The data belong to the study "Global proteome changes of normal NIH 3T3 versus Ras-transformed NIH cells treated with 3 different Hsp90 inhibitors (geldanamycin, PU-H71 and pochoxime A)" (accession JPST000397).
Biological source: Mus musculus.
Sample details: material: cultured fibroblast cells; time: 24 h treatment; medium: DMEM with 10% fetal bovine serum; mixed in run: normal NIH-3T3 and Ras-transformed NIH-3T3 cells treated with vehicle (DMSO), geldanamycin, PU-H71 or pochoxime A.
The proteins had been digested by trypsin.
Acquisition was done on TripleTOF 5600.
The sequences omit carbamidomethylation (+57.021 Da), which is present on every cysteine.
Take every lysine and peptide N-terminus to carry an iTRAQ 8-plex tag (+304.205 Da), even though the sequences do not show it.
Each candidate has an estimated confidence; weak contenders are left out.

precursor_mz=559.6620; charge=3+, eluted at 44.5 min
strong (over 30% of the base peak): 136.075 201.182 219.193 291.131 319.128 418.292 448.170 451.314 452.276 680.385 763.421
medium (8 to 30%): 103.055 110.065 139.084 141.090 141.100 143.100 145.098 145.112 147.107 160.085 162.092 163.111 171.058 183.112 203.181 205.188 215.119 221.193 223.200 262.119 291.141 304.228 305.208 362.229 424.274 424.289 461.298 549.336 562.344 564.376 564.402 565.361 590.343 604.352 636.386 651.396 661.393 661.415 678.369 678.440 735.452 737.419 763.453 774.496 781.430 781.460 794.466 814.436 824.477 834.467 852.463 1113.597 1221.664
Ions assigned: 451.31 [y(1) +K]; 564.40 [y(2) +L]; 678.44 [y(3) +N]; 452.28 [b(1) +F]; 565.36 [b(2) +L]; 680.39 [b(3) +D]; 781.43 [b(4) +T]; 852.46 [b(5) +A]; 661.42 [y(3)-NH3]; 604.35 [y(8)-H2O++]; 763.42 [b(4)-H2O]; 834.47 [b(5)-H2O]; 424.29 [a(1)]; 824.48 [a(5)]; 305.21 [cleaved tag]
Top hit: FLDTAFNLK, near certain, 99%
Modifications: only the fixed ones | Theoretical neutral mass: 1675.9759 Da | Intensity explained: 38% | Cleavages seen: 8 of 8 | Protein's organism: Mus musculus | Observed mass: 1675.964 Da | Order not fixed by the main ion series: none